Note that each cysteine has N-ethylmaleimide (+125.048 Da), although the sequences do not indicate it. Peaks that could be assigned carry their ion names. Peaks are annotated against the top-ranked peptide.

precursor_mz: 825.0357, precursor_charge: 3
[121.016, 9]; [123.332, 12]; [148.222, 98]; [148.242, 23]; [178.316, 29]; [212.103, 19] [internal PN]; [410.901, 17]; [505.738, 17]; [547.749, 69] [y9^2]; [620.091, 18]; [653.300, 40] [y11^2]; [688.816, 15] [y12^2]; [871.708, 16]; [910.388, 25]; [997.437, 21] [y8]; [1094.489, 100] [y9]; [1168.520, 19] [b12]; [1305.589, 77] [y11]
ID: STQPEANQGPSAPNPSSDQYQNR
Reliability: 0.60

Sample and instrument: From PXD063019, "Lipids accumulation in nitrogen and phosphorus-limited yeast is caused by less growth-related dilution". The study's record names Yarrowia lipolytica and Rhodotorula toruloides. Conditions of this sample: strain: IFO0880; material: cells; method: label-free data-dependent acquisition, Orbitrap Fusion Lumos. Enzyme used for proteolysis: trypsin. Fragmentation | HCD.